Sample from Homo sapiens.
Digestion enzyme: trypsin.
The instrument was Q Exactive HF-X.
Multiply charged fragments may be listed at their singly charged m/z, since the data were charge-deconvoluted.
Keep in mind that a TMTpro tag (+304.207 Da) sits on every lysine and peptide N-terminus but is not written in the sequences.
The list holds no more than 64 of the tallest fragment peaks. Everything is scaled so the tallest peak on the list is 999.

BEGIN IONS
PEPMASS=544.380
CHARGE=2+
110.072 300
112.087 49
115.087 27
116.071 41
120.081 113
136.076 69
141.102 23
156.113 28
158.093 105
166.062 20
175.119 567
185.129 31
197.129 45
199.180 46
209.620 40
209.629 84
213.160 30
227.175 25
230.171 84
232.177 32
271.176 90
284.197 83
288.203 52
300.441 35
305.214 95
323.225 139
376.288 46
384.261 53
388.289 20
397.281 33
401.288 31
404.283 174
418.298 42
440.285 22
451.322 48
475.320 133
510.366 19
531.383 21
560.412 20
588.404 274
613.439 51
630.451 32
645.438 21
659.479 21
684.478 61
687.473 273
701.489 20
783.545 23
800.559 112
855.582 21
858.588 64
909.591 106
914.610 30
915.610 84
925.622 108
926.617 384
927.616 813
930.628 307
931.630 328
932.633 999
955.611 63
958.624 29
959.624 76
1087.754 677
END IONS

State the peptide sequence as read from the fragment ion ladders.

Precursor m/z 544.380, charge 2+, neutral mass 1086.745 Da.

In the y series, reading runs from the C-terminus and begins at water plus a proton (19.018):
y1 175.119: +156.101 = R
y2 288.203: +113.084 = L/I
y3 401.288: +113.085 = L/I
y5 613.439: +212.151 = a gap that may be L/I + V (this step gives no order)
y6 684.478: +71.039 = A
From the final y ion to the full peptide (MH+): 403.27 = V with the terminal +304.21

With a proton (1.007) as the starting point, the b ladder from the N-terminus reads:
b1 404.283: +403.276 = V with the terminal +304.21
b2 475.320: +71.037 = A
b3 588.404: +113.084 = L/I
b4 687.473: +99.069 = V
b5 800.559: +113.086 = L/I
Step from the last b ion to MH+ less water: 269.18 = a gap that may be L/I + R (this step gives no order)

Result: VALVLLR, 1086.745 Da (calculated). The mass differences alone cannot distinguish L from I.

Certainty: secure
Fragment annotation: 112.09 is R-NH3 immonium | 158.09 is y1-NH3 | 175.12 is y1 | 271.18 is y2-NH3 | 284.20 is int(ALV) | 288.20 is y2 | 305.21 is cleaved tag | 376.29 is a1 | 384.26 is y3-NH3 | 397.28 is int(ALVL) | 401.29 is y3 | 404.28 is b1 | 475.32 is b2 | 560.41 is a3 | 588.40 is b3 | 613.44 is y5 | 659.48 is a4 | 684.48 is y6 | 687.47 is b4 | 800.56 is b5 | 1087.75 is precursor